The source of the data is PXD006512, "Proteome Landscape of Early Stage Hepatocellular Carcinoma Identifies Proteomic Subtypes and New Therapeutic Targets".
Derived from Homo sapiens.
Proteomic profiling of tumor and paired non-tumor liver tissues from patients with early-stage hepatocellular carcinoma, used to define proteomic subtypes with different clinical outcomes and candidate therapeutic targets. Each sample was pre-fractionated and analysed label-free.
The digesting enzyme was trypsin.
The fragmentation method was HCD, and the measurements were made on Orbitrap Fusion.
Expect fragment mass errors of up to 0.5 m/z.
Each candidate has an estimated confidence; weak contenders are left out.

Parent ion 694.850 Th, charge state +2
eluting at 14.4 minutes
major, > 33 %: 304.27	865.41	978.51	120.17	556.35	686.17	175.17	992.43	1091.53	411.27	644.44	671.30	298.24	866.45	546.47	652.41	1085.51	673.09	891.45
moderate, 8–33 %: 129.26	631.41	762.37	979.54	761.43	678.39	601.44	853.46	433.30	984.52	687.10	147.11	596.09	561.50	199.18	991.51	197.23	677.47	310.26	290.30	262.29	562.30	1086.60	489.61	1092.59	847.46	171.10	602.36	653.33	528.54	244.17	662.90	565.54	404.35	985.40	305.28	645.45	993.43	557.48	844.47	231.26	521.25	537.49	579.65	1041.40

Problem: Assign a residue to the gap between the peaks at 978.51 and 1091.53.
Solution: A difference of 113.02 is observed; it matches leucine or isoleucine (L/I), residue mass 113.08.

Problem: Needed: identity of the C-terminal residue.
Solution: R (arginine).

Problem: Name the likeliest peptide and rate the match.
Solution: {"TPVLLH[+57.0215]DHDER": 0.90}

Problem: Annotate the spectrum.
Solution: 171.10 = a2+, 175.17 = y1+, 199.18 = b2+, 298.24 = b3+, 304.27 = y2+, 411.27 = b4+, 433.30 = y6++, 546.47 = y8++, 556.35 = y4+, 557.48 = y4+ isotope, 596.09 = y9++, 644.44 = y10++, 671.30 = y5+, 686.17 = p-H2O++, 865.41 = y6+, 866.45 = y6+ isotope, 978.51 = y7+, 979.54 = y7+ isotope, 1085.51 = b9+, 1086.60 = b9+ isotope, 1091.53 = y8+, 1092.59 = y8+ isotope